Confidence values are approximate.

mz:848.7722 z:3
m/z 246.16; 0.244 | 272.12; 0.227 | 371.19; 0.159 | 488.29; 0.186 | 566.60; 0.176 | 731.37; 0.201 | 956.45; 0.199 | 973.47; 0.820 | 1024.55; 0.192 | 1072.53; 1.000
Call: IESHNHPSAVEPFQGAATGVGGILR
P(correct): 0.60
Matched peaks:
m/z 246.16; 0.244 ? | 272.12; 0.227 ? | 371.19; 0.159 ? | 488.29; 0.186 ? | 566.60; 0.176 ? | 731.37; 0.201 ? | 956.45; 0.199 ? | 973.47; 0.820 b9 | 1024.55; 0.192 ? | 1072.53; 1.000 b10

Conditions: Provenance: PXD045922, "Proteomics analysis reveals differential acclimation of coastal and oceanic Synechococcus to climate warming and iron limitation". Sample conditions: organism: Synechococcus sp; material: cells; medium: Aquil synthetic seawater. Protease used: trypsin. MS used: Q Exactive.